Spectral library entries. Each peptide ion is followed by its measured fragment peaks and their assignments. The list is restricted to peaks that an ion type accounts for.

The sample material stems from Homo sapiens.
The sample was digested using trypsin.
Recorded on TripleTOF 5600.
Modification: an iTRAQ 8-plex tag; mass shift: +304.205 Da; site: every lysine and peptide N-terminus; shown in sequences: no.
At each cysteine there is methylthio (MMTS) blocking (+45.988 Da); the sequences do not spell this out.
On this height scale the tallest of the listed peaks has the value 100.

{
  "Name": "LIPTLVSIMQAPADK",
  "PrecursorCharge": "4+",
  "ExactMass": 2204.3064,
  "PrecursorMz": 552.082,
  "peakList": [[305.216, 39, "whole tag"], [367.725, 16, "y4++"], [418.296, 100, "b1"], [451.323, 51, "y1"], [503.376, 20, "a2"], [531.373, 56, "b2"], [566.336, 24, "y2"], [637.391, 24, "y3"], [734.436, 63, "y4"], [842.572, 8, "b5"], [1010.666, 20, "b7-H2O"]]
}
P(correct): 0.99

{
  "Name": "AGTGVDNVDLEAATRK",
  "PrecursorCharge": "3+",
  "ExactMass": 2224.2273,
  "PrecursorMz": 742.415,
  "peakList": [[376.242, 100, "b1"], [433.267, 25, "b2"], [451.311, 19, "y1"], [516.295, 19, "b3-H2O"], [534.308, 19, "b3"], [546.824, 19, "y7++"], [573.335, 19, "b4-H2O"], [591.334, 44, "b4"], [708.463, 16, "y3"], [779.518, 19, "y4"], [805.415, 50, "b6"], [850.531, 25, "y5"], [919.468, 38, "b7"], [1092.676, 25, "y7"], [1190.682, 12, "y8-NH3"], [1207.667, 25, "y8"], [1306.741, 12, "y9"], [1535.804, 19, "y11"], [1849.962, 28, "y15"]]
}
P(correct): 0.99

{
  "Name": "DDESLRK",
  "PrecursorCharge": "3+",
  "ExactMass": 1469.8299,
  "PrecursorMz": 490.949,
  "peakList": [[112.088, 12, "immonium R-NH3"], [305.210, 48, "whole tag"], [420.239, 50, "b1"], [433.309, 9, "y1-H2O"], [434.293, 12, "y1-NH3"], [451.317, 94, "y1"], [526.306, 16, "y6++"], [535.264, 57, "b2"], [590.393, 24, "y2-NH3"], [664.305, 24, "b3"], [751.336, 15, "b4"], [936.580, 20, "y5"], [1470.835, 100, "precursor"]]
}
P(correct): 0.98

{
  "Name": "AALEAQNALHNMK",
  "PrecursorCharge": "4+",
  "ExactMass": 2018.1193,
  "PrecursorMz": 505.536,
  "peakList": [[110.071, 23, "immonium H"], [200.103, 6, "internal AQ"], [252.106, 8, "internal HN"], [305.211, 21, "whole tag"], [376.248, 100, "b1"], [417.229, 6, "y4++"], [419.299, 10, "a2"], [447.282, 69, "b2"], [451.320, 42, "y1"], [509.289, 8, "y6++"], [532.365, 8, "a3"], [560.371, 25, "b3"], [566.307, 10, "y7++"], [582.349, 5, "y2"], [621.838, 6, "y8-NH3++"], [689.410, 22, "b4"], [696.398, 12, "y3"], [833.447, 10, "y4"], [1330.734, 6, "y9"]]
}
P(correct): 0.99

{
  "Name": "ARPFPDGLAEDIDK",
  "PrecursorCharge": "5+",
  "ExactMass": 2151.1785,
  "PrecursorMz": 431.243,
  "peakList": [[305.211, 51, "whole tag"], [376.247, 18, "b1"], [451.317, 100, "y1"], [494.776, 33, "b6++"], [523.297, 30, "b7++"], [566.334, 90, "y2"], [579.835, 28, "b8++"], [615.355, 12, "b9++"], [759.449, 8, "b4-NH3"], [776.440, 9, "y4-H2O"], [988.563, 6, "b6"], [1045.584, 13, "b7"], [1229.671, 3, "b9"]]
}
P(correct): 0.99

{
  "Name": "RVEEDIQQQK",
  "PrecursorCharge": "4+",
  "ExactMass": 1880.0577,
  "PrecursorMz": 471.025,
  "peakList": [[101.072, 10, "immonium Q"], [336.210, 5, "b3-H2O++"], [451.314, 88, "y1"], [532.313, 10, "y6++"], [543.355, 7, "b2-NH3"], [562.347, 18, "y2-NH3"], [579.374, 7, "y2"], [689.427, 11, "b3"], [818.464, 11, "b4"], [933.492, 100, "b5"], [1046.580, 20, "b6"], [1174.636, 17, "b7"]]
}
P(correct): 0.90